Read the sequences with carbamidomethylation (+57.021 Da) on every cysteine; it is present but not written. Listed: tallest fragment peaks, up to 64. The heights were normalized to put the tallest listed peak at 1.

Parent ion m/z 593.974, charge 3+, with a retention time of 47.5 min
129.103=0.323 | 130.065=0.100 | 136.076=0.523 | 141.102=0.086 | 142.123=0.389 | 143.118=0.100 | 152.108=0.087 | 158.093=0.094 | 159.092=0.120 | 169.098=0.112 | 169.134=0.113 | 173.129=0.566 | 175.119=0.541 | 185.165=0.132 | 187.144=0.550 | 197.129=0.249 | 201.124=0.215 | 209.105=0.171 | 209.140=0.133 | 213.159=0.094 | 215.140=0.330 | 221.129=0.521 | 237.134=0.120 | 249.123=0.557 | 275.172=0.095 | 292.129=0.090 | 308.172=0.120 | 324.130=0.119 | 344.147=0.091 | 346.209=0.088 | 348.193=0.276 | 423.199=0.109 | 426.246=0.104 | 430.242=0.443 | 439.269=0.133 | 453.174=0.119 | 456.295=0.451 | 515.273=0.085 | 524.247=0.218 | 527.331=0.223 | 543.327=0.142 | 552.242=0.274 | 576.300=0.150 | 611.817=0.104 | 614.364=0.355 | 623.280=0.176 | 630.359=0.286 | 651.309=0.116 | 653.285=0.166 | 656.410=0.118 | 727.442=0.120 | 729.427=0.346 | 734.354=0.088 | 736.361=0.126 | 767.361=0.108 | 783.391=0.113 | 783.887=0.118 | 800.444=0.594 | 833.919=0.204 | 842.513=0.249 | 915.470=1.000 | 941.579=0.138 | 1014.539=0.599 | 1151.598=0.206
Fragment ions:
- 141.102: int. AP-CO
- 158.093: y1-NH3
- 159.092: imm W
- 169.098: int. AP
- 173.129: int. TV-CO
- 175.119: y1
- 187.144: a2
- 197.129: b2-H2O
- 201.124: int. TV
- 209.105: int. AH
- 209.140: int. HV-CO
- 215.140: b2
- 237.134: int. HV
- 308.172: int. AHV
- 324.130: int. DAH
- 344.147: int. VED
- 423.199: int. DAHV
- 439.269: y4-NH3
- 453.174: int. EDAH
- 456.295: y4
- 527.331: y5
- 576.300: y10(2+)
- 611.817: y11(2+)
- 614.364: y6
- 783.391: y14(2+)
- 783.887: y14(2+) 13C
- 800.444: y7
- 833.919: y15(2+)
- 915.470: y8
- 1014.539: y9
- 1151.598: y10
Proposed peptide: ITVEDAHVDWSAPALR
Confidence: secure, 99%
Not ruled out: none found
Mods: none
Chemical formula: C79H122N22O25
Matched intensity: 54%
Bond coverage: 11 of 15
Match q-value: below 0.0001
Order not fixed by the main ion series: V3-D5, P13-L15

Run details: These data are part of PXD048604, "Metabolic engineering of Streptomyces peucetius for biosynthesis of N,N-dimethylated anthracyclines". The sample under study is from Streptomyces peucetius subsp. caesius. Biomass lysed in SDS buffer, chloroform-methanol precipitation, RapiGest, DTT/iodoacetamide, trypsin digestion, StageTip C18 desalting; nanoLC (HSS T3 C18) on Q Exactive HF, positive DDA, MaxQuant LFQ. The protease here was trypsin. Note that the data were acquired on Q Exactive HF with HCD fragmentation.